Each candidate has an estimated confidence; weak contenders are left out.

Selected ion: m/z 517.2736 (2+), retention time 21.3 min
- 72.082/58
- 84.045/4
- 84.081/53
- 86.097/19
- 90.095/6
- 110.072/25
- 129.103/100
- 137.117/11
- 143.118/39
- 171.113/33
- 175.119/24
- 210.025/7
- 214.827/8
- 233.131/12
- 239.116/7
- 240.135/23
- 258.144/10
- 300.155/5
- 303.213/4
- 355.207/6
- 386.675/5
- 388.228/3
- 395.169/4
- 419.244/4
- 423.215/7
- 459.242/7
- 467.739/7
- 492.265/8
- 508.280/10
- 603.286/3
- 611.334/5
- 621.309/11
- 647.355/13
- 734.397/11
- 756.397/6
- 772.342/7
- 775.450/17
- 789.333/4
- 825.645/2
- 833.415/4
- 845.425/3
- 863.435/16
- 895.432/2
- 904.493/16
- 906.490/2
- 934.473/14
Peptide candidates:
1. VAEIEHAEK(+8.01) (prob. 99%)
Modified residues: a heavy SILAC label on K9
Elemental formula: C38[13C]6H72N10[15N]2O16
Monoisotopic mass: 1032.5331 Da
Precursor mass error: -0.5 ppm
Backbone bonds with an ion: 6 of 8
Taxon: Mus musculus
Measured neutral mass: 1032.533 Da
Stretches of unproven order: A7-K9
Matched peaks: Imm-V = 72.082; Imm-E-H2O = 84.045; Imm-L/I = 86.097; Imm-H = 110.072; y1-H2O = 137.117; a2 = 143.118; b2 = 171.113; b3 = 300.155; y3 = 355.207; y7-H2O++ = 423.215; y8++ = 467.739; y4 = 492.265; y5 = 621.309; y6 = 734.397; y7-H2O = 845.425; y7 = 863.435; y8 = 934.473

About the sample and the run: This sample is of Mus musculus origin. Nuclear extracts from 50 million cells, sonication and Benzonase digestion, overnight GFP-trap magnetic agarose immunoprecipitation, five washes. Sample details: material: nuclear extract; extract: GFP-trap immunoprecipitate. Protease used: trypsin. Spectra were recorded on Q Exactive HF-X using HCD fragmentation.